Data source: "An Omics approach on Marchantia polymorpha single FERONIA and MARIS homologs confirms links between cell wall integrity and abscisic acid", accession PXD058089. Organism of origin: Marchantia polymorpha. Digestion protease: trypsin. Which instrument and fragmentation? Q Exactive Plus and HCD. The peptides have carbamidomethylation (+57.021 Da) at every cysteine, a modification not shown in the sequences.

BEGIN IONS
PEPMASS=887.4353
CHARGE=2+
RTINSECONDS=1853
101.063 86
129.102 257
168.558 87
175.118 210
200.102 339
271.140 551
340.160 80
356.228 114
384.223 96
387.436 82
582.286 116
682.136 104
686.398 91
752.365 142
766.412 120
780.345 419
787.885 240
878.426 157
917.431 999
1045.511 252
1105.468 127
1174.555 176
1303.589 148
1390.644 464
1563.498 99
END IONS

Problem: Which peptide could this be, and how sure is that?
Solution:
  AQAISEEKPSSEAGVDR [confident, 99%]

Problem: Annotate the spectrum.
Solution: y1+ +R (175.118), y9+ (917.431), y10+ +K (1045.511), y11+ +E (1174.555), y13+ +SE (1390.644), y14++ +I (752.365), y15++ +A (787.885), b2+ +AQ (200.102), b3+ +A (271.140), b4+ +I (384.223), b6-H2O+ (582.286), a4+ (356.228), prec-H2O++ (878.426)

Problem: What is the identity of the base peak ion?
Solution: m/z 917.431 is labelled y9+, which refers to the last 9 residues (PSSEAGVDR), charge 1+.

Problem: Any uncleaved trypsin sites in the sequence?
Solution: None.